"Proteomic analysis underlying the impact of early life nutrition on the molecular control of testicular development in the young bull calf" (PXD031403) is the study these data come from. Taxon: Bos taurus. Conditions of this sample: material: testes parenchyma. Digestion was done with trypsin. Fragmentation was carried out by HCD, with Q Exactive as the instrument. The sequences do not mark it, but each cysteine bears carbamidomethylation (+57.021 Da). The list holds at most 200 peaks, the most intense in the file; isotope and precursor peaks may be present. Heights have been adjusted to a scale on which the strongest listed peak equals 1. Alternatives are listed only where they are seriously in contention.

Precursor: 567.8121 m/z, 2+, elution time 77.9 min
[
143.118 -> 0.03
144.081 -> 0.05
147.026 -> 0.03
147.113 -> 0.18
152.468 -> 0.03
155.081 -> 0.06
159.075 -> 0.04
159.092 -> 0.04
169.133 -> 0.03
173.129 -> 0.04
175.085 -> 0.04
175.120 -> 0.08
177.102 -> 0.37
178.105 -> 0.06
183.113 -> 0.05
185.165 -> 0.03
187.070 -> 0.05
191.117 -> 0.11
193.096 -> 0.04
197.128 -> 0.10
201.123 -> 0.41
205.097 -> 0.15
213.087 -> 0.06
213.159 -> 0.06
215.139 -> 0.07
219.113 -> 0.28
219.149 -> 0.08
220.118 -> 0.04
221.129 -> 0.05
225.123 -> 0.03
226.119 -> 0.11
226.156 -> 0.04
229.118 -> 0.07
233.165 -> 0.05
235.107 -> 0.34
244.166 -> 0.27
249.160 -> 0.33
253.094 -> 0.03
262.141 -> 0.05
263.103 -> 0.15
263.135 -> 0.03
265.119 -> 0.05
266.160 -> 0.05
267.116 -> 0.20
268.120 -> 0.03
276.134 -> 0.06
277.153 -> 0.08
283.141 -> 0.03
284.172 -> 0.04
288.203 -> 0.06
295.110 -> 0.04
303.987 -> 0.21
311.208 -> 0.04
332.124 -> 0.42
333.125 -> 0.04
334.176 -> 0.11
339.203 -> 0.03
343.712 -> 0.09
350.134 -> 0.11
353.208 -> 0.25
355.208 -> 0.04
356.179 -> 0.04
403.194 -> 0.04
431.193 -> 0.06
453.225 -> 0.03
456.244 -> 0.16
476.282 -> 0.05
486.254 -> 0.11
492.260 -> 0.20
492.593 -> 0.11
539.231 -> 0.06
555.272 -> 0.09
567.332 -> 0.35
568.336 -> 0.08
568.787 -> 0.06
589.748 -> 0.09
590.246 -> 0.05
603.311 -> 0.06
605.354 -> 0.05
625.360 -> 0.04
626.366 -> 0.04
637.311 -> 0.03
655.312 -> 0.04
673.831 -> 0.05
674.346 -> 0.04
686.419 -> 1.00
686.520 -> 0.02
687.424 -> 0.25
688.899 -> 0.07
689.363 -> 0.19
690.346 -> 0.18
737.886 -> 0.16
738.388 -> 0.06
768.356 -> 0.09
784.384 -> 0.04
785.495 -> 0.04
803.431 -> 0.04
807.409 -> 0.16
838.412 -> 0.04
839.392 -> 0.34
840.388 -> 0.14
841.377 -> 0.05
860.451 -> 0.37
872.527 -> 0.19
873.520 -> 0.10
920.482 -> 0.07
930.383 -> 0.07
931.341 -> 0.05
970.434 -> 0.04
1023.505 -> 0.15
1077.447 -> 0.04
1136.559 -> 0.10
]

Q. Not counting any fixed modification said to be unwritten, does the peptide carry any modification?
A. No modification to report.

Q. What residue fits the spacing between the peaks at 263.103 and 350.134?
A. A difference of 87.031 is observed; it matches serine (S), residue mass 87.032.

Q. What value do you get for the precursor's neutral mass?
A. Applying (m/z − 1.00728) × 2 yields 1133.610 Da.

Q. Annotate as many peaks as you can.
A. 175.120 y1 +R, 476.282 y4 +TIS, 686.419 y6 +PL, 343.712 y6(2+), 785.495 y7 +V, 872.527 y8 +S, 263.103 b2 +DF, 350.134 b3 +S, 332.124 b3-H2O, 431.193 b4-H2O, 235.107 a2, 333.125 b3-H2O M+1, 687.424 y6 M+1

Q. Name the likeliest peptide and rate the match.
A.
1. DFSVPLTISR (prob. 98%)
Likely also present: IYGISFPDPK/2 at m/z 568.80, with 147.113 y1, 244.166 y2, 277.153 b2, 334.176 b3, 456.244 y4, 603.311 y5, 690.346 y6, 803.431 y7, 860.451 y8